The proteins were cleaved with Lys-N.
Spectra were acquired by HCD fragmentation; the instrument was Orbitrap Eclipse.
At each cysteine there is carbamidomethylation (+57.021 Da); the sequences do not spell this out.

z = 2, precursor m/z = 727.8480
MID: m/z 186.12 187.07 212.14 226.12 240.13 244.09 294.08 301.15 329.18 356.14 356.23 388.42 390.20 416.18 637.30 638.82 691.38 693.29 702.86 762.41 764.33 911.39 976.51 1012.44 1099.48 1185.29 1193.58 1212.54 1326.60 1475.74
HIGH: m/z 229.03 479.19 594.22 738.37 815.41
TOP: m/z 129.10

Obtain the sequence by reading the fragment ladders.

Precursor at m/z 727.8480 and 2+, hence neutral mass 1453.681 Da.

Reading the y ions from the C-terminus, with water plus a proton (19.018) as the start:
y2 294.08: +275.06 = perhaps C(+57.02) + D (order unknown)
y4 479.19: +185.11 = perhaps G + K (order unknown)
y5 594.22: +115.03 = D
y6 693.29: +99.07 = V
y7 764.33: +71.04 = A
y8 911.39: +147.06 = F
y9 1012.44: +101.05 = T
y10 1099.48: +87.04 = S
y11 1212.54: +113.06 = L/I
y12 1326.60: +114.06 = N
Beyond the last y ion, up to the whole peptide (MH+): 128.09 = K

b series from the N-terminal end, starting value H+ (1.007):
b ion 356.23: +355.22 = a gap (residues unknown)
b ion 691.38: +335.15 = a gap (residues unknown)
b ion 762.41: +71.03 = A
b ion 976.51: +214.10 = perhaps D + V (order unknown)

The steps fix KNLSTFAVD[gap 185.11][gap 275.06], where a mass stands for residues that they leave open. Each L may be isoleucine.

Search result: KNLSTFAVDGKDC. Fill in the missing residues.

GK accounts for the 185.11 gap (calc. 185.116).
DC(cam) accounts for the 275.06 gap (calc. 275.058).
The whole peptide comes to 1453.687 Da, against 1453.681 measured.

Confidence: secure
Interpreted peaks:
| m/z | ion |
|---|---|
| 594.22 | y5 |
| 479.19 | y4 |
| 1326.60 | y12 |
| 1099.48 | y10 |
| 911.39 | y8 |
| 764.33 | y7 |
| 976.51 | b9 |
| 301.15 | DGK internal |
| 762.41 | b7 |
| 1012.44 | y9 |
| 294.08 | y2 |
| 693.29 | y6 |
| 356.23 | b3 |
| 638.82 | b12^2 |
| 1212.54 | y11 |
| 691.38 | b6 |
| 226.12 | b2-NH3 |
| 416.18 | DGKD internal |